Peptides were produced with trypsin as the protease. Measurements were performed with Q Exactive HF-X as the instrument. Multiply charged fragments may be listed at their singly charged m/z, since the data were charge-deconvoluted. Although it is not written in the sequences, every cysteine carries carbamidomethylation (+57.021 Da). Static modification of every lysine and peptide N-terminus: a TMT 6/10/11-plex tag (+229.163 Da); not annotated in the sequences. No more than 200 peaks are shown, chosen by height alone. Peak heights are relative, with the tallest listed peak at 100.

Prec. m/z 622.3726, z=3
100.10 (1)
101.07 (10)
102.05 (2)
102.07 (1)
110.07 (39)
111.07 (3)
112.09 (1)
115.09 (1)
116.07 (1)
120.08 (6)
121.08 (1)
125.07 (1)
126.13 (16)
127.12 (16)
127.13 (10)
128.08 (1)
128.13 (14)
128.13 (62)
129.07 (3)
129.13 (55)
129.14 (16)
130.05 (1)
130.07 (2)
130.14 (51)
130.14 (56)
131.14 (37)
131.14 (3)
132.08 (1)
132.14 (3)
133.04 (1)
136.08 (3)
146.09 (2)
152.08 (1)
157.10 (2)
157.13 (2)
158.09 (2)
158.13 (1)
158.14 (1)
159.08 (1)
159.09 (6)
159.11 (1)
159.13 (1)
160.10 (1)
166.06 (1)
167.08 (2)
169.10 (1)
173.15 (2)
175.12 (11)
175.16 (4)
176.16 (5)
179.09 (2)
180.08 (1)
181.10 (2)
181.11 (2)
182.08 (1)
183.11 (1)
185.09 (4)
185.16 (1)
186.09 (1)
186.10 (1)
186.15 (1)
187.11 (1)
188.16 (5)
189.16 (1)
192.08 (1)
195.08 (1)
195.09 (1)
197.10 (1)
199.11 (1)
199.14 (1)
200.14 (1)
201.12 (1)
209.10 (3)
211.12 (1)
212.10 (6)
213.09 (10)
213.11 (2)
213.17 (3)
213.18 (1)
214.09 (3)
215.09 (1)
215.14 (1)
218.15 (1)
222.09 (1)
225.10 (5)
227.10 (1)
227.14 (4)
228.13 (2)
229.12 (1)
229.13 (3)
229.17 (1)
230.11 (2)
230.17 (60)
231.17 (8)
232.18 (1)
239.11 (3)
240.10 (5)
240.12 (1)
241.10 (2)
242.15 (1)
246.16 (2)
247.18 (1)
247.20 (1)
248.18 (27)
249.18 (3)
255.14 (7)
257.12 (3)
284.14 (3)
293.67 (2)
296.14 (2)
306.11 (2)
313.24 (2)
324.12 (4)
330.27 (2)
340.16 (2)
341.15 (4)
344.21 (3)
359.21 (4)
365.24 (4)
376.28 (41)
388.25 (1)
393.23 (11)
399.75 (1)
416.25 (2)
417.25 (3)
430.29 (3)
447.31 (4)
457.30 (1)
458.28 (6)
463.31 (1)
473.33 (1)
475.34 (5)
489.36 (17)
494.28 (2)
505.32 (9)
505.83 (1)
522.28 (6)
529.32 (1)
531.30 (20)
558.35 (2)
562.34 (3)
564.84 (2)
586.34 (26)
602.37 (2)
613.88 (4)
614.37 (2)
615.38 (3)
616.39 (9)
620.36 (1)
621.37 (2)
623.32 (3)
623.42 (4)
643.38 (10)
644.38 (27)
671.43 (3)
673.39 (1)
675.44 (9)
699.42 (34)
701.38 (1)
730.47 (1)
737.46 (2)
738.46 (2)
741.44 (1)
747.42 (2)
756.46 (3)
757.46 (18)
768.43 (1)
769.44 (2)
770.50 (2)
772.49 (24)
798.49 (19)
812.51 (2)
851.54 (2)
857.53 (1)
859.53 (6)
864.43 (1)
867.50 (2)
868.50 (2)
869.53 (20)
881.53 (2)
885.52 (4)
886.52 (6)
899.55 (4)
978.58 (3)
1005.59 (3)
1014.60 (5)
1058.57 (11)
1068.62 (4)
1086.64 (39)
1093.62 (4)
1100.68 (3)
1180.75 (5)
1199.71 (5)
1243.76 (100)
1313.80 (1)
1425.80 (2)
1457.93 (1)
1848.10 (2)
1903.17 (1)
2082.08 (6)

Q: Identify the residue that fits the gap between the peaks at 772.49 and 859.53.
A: Spacing 87.04 -> serine (S), residue mass 87.03.

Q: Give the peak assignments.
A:
101.07	Q immonium
102.05	E immonium
102.07	Q immonium M+1
110.07	H immonium
111.07	H immonium M+1
126.13	reporter ion
127.12	reporter ion
127.13	reporter ion
128.13	reporter ion
128.13	reporter ion
129.13	reporter ion
129.14	reporter ion
130.14	reporter ion
130.14	reporter ion
131.14	reporter ion
131.14	reporter ion
132.14	reporter ion M+1
159.09	W immonium
160.10	W immonium M+1
230.17	whole tag
231.17	whole tag M+1
232.18	whole tag M+2
296.14	internal-AHS
359.21	b1
376.28	y1
430.29	a2
458.28	b2
489.36	y2
558.35	a3
586.34	b3
671.43	a4
675.44	y3
699.42	b4
770.50	a5
772.49	y4
798.49	b5
859.53	y5
869.53	b6
1093.62	b8

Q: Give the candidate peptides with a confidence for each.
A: EVQLVAHSPWLK (almost certain, 99%)